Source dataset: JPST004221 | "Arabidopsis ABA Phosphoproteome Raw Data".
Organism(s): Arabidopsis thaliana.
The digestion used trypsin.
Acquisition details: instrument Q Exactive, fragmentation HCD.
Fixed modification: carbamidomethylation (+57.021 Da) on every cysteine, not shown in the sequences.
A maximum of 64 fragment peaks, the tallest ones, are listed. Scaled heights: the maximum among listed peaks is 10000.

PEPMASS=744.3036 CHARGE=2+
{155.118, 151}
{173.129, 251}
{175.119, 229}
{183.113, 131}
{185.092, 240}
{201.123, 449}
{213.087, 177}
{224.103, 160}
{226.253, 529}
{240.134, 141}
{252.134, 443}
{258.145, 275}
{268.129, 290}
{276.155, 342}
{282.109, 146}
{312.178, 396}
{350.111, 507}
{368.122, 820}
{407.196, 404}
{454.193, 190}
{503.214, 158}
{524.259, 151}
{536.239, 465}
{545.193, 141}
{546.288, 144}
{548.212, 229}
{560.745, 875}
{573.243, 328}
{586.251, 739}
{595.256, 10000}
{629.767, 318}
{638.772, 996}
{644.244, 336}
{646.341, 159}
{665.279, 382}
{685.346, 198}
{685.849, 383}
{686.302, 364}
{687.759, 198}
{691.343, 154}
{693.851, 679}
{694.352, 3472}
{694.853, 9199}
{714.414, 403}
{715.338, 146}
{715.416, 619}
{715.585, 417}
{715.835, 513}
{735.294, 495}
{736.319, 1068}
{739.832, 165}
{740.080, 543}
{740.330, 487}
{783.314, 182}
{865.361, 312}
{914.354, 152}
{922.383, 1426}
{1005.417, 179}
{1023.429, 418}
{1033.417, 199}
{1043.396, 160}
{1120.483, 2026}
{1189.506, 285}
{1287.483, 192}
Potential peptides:
* LSS[Phospho]PTGEAEEMEK (confidence 0.99)
Elemental formula: C57H95N14O28PS
Precursor mass error: +1.9 ppm
Matched intensity: 50%
Neutral mass: 1486.593 Da
Interpreted peaks: 276.16 = y2 | 407.20 = y3 | 536.24 = y4 | 665.28 = y5 | 736.32 = y6 | 865.36 = y7 | 922.38 = y8 | 1023.43 = y9 | 1120.48 = y10 | 560.75 = y10²⁺ | 1287.48 = y11 | 644.24 = y11²⁺ | 687.76 = y12²⁺ | 201.12 = b2 | 368.12 = b3 | 258.15 = y2-H2O | 1005.42 = y9-H2O | 503.21 = y9-H2O²⁺ | 1189.51 = y11-H3PO4 | 595.26 = y11-H3PO4²⁺ | 638.77 = y12-H3PO4²⁺ | 183.11 = b2-H2O | 350.11 = b3-H2O | 548.21 = b5-H2O | 173.13 = a2 | 735.29 = parent-H2O²⁺